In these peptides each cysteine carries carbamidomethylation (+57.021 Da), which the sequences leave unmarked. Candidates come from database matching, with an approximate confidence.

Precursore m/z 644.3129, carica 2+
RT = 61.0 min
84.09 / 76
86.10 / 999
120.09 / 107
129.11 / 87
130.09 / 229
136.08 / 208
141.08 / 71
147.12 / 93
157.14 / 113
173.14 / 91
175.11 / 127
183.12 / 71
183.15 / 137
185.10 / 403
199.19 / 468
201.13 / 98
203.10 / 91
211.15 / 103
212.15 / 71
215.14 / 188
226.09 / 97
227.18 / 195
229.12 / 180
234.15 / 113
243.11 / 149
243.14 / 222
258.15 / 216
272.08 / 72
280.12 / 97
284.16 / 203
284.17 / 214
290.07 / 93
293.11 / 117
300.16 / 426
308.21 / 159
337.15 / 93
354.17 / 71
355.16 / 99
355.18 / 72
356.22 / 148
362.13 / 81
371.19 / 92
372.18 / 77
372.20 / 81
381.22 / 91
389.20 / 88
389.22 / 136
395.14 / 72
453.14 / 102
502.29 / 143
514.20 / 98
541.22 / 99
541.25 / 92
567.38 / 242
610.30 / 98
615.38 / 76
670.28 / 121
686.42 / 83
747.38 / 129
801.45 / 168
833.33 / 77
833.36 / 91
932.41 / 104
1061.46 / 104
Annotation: 234.15: y2+, 381.22: y3+, 541.25: y4+, 670.28: y5+, 833.36: y6+, 932.41: y7+, 1061.46: y8+, 227.18: b2+, 356.22: b3+, 747.38: b6+, 199.19: a2+
Suggested sequence: IIEVYECFSK
Confidence: 0.99
Other candidates: none
Calculated monoisotopic mass: 1286.6217 Da; Precursor error: -8.1 ppm; Backbone bonds with an ion: 7 of 9; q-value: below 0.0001; From protein: GTPase Der (der, O25505); Species: Helicobacter pylori; Measured neutral mass: 1286.611 Da
Probable second peptide in the scan: TTVAIDAIINQK [z=2] - 203.10: b2+, 389.22: y3+, 615.38: y5+, 686.42: y6+, 801.45: y7+

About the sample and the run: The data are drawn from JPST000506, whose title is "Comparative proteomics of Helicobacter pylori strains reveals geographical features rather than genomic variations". Conditions of this sample: organism: Helicobacter pylori. Enzymatic digestion was performed using trypsin.